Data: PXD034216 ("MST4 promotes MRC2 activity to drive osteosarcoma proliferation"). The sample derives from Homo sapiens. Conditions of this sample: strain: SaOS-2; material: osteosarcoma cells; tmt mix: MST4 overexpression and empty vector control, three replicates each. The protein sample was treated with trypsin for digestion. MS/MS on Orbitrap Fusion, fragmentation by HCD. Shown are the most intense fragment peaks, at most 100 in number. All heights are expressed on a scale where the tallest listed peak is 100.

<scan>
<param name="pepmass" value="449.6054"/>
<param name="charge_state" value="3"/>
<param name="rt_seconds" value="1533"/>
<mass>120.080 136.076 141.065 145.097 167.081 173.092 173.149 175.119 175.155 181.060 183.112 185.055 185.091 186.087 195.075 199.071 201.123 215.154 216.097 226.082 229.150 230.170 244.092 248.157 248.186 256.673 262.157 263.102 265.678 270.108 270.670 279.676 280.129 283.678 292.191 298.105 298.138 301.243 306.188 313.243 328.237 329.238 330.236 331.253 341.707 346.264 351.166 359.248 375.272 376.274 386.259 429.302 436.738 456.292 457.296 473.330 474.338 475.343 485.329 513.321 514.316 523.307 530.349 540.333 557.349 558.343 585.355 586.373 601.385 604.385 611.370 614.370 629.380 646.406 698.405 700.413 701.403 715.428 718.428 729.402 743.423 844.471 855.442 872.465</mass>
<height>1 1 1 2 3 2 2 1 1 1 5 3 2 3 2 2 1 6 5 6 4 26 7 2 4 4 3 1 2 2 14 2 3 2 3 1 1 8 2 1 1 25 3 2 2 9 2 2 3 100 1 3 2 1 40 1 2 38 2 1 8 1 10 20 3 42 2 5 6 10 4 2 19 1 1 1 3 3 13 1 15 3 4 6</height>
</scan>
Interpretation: (tmt)-VQTANEVK(tmt) [very high, 99%]
Calculated monoisotopic mass: 1345.7971 Da
Precursor error: -2.0 ppm
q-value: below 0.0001
Protein: Kinesin-1 heavy chain (KIF5B, P33176)
Location: 691-698
Protein's organism: Homo sapiens
Neutral mass: 1345.794 Da
Annotation: internal-TA-CO = 145.097; internal-TA = 173.092; internal-AN = 186.087; internal-NE-CO = 216.097; internal-NE-H2O = 226.082; whole tag = 230.170; internal-NE = 244.092; a1+ = 301.243; b1+ = 329.238; y1-NH3+ = 359.248; y1+ = 376.274; a2+ = 429.302; b2+ = 457.296; y2+ = 475.343; a3+ = 530.349; b3-H2O+ = 540.333; b3+ = 558.343; y3-H2O+ = 586.373; a4+ = 601.385; y3+ = 604.385; b4-H2O+ = 611.370; b4+ = 629.380; y4-H2O+ = 700.413; y4-NH3+ = 701.403; a5+ = 715.428; y4+ = 718.428; b5+ = 743.423; a6+ = 844.471; b6-NH3+ = 855.442; b6+ = 872.465